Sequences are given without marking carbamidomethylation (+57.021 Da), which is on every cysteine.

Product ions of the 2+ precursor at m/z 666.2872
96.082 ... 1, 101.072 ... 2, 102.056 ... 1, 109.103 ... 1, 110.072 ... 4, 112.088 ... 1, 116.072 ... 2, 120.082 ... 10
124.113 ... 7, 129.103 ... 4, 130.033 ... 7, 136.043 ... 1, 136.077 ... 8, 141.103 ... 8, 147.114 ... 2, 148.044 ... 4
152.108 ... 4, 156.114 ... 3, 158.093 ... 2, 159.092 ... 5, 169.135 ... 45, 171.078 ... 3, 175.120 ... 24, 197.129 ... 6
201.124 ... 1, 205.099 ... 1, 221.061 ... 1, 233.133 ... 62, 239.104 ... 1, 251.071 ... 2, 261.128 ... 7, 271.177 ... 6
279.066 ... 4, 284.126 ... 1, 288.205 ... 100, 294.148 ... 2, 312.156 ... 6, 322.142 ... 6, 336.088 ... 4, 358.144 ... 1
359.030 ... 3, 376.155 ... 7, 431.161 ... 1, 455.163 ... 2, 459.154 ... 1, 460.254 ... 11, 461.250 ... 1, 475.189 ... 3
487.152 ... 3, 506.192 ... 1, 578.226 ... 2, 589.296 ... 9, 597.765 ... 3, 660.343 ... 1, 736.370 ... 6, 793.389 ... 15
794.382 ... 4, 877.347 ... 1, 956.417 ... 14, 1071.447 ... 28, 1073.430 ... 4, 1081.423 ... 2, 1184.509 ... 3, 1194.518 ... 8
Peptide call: M[+15.9949]IDM[+31.9898]GFEGDIR, probability 90%
Monoisotopic mass: 1330.5533 Da
Mass error: +4.9 ppm
Explained intensity: 67%
From protein: Probable ATP-dependent RNA helicase DDX41 (DDX41, Q9UJV9)
Position in protein: 349-359
Species: Homo sapiens
Residues the ladder does not order: M1-I2, G8-D9
Peaks accounted for: immonium E 102.056 | immonium R-NH3 112.088 | immonium F 120.082 | y1-NH3 158.093 | y1 175.120 | b2-CH4SO 197.129 | int GF 205.099 | int M[+31.9898]G 221.061 | a2 233.133 | int DM[+31.9898]-CO 251.071 | b2 261.128 | y2-NH3 271.177 | int DM[+31.9898] 279.066 | y2 288.205 | b3-CH4SO 312.156 | int DM[+31.9898]G 336.088 | b3-H2O 358.144 | b3 376.155 | y4 460.254 | b4-CH4SO 475.189 | y5 589.296 | y6 736.370 | y7 793.389 | y8 956.417 | y9 1071.447

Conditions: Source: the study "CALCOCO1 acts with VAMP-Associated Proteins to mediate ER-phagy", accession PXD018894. The sample was prepared from Homo sapiens. Conditions of this sample: strain: Flp-In T-REx HEK293; material: cell lysate; genotype: stable expression of EGFP-CALCOCO1; treatment: bait: EGFP-CALCOCO1; extract: GFP immunoprecipitate. Digest: trypsin. Acquisition: HCD on Q Exactive.